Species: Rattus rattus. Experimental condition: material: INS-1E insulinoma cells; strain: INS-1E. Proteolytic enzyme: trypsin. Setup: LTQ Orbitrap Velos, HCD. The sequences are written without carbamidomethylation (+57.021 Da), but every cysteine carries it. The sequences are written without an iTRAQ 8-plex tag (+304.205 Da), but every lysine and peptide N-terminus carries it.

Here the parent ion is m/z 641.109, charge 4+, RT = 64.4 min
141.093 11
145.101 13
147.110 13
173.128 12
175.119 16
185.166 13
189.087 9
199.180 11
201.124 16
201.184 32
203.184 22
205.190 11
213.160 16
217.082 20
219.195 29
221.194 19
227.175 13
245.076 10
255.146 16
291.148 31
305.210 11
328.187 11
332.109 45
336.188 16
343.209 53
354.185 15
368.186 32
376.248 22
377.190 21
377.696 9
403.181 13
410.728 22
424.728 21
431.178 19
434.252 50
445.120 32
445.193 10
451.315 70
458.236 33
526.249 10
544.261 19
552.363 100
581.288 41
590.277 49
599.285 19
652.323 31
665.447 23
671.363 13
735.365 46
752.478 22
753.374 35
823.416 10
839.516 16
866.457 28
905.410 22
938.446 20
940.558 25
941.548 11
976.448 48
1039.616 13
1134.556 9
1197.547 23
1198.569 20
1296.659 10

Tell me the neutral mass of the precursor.
M = (m/z − 1.00728) × 4 = 2560.407 Da.

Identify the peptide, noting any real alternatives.
  EM[Oxidation]ATISEDVIIVTSSLTK (high)

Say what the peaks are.
451.315,y1
552.363,y2
665.447,y3
752.478,y4
839.516,y5
940.558,y6
1039.616,y7
434.252,b1
581.288,b2
652.323,b3
753.374,b4
866.457,b5
1197.547,b8
735.365,b4-18
328.187,internal-DVI
332.109,internal-SED
431.178,internal-SEDV
445.193,internal-ISED
305.210,cleaved tag
941.548,y6+i
1198.569,b8+i

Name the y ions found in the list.
y1, y2, y3, y4, y5, y6 and y7.

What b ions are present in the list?
b1, b2, b3, b4, b5 and b8.

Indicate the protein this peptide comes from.
Coatomer subunit gamma-2 (Copg2, D4ABY2, Rattus norvegicus), residues 94 to 111.

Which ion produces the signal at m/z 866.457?
What appears at m/z 866.457 is b5, namely the first 5 residues (EMATI), charge 1+.